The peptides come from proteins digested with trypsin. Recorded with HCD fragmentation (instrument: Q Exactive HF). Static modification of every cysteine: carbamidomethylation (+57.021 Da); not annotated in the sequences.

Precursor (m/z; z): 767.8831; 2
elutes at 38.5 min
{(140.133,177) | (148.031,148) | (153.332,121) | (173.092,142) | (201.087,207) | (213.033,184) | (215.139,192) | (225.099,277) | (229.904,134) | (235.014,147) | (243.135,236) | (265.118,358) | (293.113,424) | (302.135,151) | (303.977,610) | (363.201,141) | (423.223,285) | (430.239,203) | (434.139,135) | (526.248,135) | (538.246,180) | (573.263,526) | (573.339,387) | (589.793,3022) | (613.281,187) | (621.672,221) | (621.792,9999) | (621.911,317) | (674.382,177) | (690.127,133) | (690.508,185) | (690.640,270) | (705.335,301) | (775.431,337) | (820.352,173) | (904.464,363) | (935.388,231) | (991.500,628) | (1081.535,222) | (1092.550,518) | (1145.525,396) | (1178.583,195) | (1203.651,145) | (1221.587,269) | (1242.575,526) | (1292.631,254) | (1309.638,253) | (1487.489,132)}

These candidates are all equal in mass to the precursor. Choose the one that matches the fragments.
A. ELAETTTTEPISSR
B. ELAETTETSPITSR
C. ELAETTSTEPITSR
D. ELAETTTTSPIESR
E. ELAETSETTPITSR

Candidate E.

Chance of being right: 99%
Assignments: 215.139 -> a2 | 243.135 -> b2 | 363.201 -> y3 | 526.248 -> b5-H2O | 573.339 -> y5 | 613.281 -> b6-H2O | 674.382 -> y6 | 775.431 -> y7 | 904.464 -> y8 | 991.500 -> y9 | 1092.550 -> y10 | 1221.587 -> y11 | 1292.631 -> y12